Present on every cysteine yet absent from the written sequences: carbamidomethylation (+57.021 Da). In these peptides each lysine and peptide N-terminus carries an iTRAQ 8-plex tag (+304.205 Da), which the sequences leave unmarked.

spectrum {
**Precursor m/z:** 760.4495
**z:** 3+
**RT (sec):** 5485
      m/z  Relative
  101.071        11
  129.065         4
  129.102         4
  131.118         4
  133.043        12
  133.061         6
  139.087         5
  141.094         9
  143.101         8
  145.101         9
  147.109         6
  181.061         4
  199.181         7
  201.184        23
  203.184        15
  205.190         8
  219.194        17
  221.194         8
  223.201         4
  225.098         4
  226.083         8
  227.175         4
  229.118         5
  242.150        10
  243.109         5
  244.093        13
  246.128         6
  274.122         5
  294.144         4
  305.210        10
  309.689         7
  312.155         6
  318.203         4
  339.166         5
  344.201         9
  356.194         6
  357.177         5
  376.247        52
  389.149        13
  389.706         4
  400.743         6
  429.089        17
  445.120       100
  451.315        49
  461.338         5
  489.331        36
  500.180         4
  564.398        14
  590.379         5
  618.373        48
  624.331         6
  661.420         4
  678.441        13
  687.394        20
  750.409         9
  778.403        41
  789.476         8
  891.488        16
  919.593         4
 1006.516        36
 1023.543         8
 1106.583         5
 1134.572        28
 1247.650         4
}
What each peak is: 101.071 (immonium Q); 133.043 (immonium C(cam)); 199.181 (internal LL-28); 227.175 (internal LL); 229.118 (internal LD); 242.150 (internal QL); 243.109 (internal QN); 244.093 (internal DQ); 246.128 (internal CL-28); 274.122 (internal CL); 305.210 (whole tag); 356.194 (internal LQN); 357.177 (internal LDQ); 376.247 (b1); 389.149 (internal CLD); 451.315 (y1); 461.338 (a2); 489.331 (b2); 564.398 (y2); 590.379 (a3); 618.373 (b3); 661.420 (y3-17); 678.441 (y3); 750.409 (a4); 778.403 (b4); 789.476 (y4-17); 891.488 (b5); 1006.516 (b6); 1106.583 (a7); 1134.572 (b7); 1247.650 (b8)
Leading candidate: ALECLDQLLLQNIK
Probability correct: 90%
Competing matches: none found
Modified residues: only the fixed ones
Molecular formula: C87[13C]14H175N25[15N]2O29S
Monoisotopic mass: 2278.3180 Da
Intensity explained: 58%
Protein match: Condensin-2 complex subunit D3 (Ncapd3, A0A140UHX3)
Residues: 637-650

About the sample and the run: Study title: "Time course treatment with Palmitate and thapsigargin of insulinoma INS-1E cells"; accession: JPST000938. Origin (species): Rattus rattus. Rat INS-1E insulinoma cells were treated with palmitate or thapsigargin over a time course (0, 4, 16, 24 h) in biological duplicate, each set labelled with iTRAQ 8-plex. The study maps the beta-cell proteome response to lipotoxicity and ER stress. Experimental condition: material: INS-1E insulinoma cells; strain: INS-1E. Enzyme used for proteolysis: trypsin. Recorded with HCD fragmentation (instrument: LTQ Orbitrap Velos).